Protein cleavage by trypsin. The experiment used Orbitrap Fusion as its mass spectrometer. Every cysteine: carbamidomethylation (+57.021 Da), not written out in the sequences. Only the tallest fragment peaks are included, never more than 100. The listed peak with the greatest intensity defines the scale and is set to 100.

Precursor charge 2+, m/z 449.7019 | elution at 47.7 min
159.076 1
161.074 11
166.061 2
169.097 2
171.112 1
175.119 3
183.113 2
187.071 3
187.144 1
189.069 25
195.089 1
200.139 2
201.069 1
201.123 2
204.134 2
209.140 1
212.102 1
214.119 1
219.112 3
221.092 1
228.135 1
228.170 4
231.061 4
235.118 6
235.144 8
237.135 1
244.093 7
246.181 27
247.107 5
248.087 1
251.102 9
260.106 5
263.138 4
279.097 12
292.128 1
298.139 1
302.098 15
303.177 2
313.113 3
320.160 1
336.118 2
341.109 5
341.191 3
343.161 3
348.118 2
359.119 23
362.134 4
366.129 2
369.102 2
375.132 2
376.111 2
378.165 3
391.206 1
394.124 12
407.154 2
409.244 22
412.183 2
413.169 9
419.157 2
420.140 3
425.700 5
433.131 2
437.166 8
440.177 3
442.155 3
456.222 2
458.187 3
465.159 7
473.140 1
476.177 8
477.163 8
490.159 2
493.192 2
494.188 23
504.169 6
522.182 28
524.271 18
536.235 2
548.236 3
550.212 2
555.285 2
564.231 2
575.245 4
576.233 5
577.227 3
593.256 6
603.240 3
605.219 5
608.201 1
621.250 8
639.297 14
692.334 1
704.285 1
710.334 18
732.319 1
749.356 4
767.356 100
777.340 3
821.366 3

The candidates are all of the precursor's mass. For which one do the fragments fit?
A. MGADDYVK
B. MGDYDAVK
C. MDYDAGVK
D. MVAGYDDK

A fits best. Matched b and y ions by option: 10 for A, 4 for B, 2 for C and 1 for D.

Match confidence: very high, 99%
Annotation: 159.08 [internal AD-CO], 161.07 [a2], 187.07 [internal AD], 189.07 [b2], 228.17 [y2-H2O], 231.06 [internal DD], 235.14 [internal YV-CO], 244.09 [internal GAD], 246.18 [y2], 251.10 [internal DY-CO], 260.11 [b3], 263.14 [internal YV], 279.10 [internal DY], 302.10 [internal ADD], 359.12 [internal GADD], 375.13 [b4], 378.17 [internal DYV], 394.12 [internal DDY], 409.24 [y3], 465.16 [internal ADDY], 490.16 [b5], 493.19 [internal DDYV], 524.27 [y4], 639.30 [y5], 710.33 [y6], 767.36 [y7]